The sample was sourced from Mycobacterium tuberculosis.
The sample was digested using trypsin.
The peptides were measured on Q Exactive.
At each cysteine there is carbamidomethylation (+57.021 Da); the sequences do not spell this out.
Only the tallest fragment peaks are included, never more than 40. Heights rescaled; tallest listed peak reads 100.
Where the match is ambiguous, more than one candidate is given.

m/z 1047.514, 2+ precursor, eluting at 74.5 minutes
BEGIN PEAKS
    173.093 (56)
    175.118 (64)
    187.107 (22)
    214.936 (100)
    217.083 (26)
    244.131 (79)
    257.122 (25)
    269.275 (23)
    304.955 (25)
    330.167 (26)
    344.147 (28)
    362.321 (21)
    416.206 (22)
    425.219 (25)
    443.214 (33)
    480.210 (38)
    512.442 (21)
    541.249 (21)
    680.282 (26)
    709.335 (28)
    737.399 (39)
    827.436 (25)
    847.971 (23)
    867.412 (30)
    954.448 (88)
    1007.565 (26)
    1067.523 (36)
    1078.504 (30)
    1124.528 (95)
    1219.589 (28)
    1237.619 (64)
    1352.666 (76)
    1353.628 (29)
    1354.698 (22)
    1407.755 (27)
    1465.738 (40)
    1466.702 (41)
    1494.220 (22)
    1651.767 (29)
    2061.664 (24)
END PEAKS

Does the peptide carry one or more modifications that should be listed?
No, none to report.

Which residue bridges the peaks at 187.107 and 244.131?
The difference is 57.024, which corresponds to glycine (G), residue mass 57.021.

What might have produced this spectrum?
- SVGAQWLDLGISASGEGGYAR | 99%

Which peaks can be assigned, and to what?
m/z 175.118: y1 +R
m/z 709.335: y7
m/z 867.412: y9 +AS
m/z 1067.523: y11 +IS
m/z 1124.528: y12 +G
m/z 1237.619: y13 +L
m/z 1352.666: y14 +D
m/z 1465.738: y15 +L
m/z 954.448: y19^2
m/z 187.107: b2 +SV
m/z 244.131: b3 +G
m/z 1219.589: y13-H2O
m/z 425.219: b5-H2O

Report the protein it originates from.
NAD(P) transhydrogenase subunit alpha part 1 (pntAa, A0A045IRA9), residues 211 to 231.

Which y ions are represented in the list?
y1, y7, y9, y11, y12, y13, y14, y15 and y19.

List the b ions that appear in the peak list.
b2 and b3.